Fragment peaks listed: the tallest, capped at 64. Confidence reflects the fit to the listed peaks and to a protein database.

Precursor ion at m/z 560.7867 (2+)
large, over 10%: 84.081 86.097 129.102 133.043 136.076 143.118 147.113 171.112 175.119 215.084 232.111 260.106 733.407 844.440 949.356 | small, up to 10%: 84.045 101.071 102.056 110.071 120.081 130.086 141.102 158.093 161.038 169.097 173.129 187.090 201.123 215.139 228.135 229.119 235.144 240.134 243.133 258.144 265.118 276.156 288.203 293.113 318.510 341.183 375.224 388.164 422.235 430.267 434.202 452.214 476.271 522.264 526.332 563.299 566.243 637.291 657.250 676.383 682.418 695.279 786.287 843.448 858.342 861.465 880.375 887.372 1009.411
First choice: C[Carbamidomethyl]VQGLSTVEK (confidence 0.99)
PTMs: carbamidomethylation on C1
Elemental formula: C46H81N13O17S
Matched intensity: 64%
Observed mass: 1119.559 Da
Marked peaks: 84.045 -> E-H2O immonium | 84.081 -> K-NH3 immonium | 86.097 -> L/I immonium | 101.071 -> Q immonium | 102.056 -> E immonium | 129.102 -> y1-H2O | 130.086 -> y1-NH3 | 133.043 -> a1 | 143.118 -> internal GL-CO | 147.113 -> y1 | 171.112 -> internal GL | 173.129 -> internal LS-CO | 201.123 -> internal LS | 228.135 -> internal VQ | 229.119 -> internal VE | 232.111 -> a2 | 258.144 -> y2-H2O | 260.106 -> b2 | 276.156 -> y2 | 375.224 -> y3 | 388.164 -> b3 | 422.235 -> y8-H2O++ | 476.271 -> y4 | 563.299 -> y5 | 676.383 -> y6 | 733.407 -> y7 | 843.448 -> y8-H2O | 844.440 -> y8-NH3 | 861.465 -> y8

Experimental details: The sample was taken from Glycine max. Sample conditions: material: leaf; setting: growth chamber, vermiculite; time: 28 days after planting. Proteins were digested with trypsin. Recorded on Q Exactive HF.